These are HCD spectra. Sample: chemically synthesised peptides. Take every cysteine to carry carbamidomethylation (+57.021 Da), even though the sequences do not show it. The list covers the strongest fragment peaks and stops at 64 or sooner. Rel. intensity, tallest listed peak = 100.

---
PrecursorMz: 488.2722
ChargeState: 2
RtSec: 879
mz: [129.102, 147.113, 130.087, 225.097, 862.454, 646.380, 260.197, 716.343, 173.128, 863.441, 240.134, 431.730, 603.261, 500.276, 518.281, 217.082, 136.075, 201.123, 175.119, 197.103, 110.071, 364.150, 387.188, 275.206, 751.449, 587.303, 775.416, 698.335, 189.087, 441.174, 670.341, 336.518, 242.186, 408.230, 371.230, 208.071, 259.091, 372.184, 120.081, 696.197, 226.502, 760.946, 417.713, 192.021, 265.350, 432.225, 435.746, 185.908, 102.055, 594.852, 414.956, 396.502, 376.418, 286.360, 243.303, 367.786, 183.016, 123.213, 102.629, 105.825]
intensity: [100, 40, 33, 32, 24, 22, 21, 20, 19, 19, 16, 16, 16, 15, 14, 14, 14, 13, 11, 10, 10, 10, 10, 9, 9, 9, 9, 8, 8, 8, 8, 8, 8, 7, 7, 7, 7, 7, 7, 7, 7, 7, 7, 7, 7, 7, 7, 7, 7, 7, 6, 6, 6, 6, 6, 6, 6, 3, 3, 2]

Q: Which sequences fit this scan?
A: LSEKEEIK
Conf.: very strong, 99%
Alternative assignments: none close

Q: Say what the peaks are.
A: 102.055 is Imm-E, 129.102 is y1-H2O, 130.087 is y1-NH3, 147.113 is y1, 173.128 is a2, 201.123 is b2, 242.186 is y2-H2O, 260.197 is y2, 371.230 is y3-H2O, 387.188 is int(EKE), 431.730 is y7 2+, 500.276 is y4-H2O, 518.281 is y4, 587.303 is b5, 646.380 is y5, 698.335 is b6-H2O, 716.343 is b6, 775.416 is y6, 862.454 is y7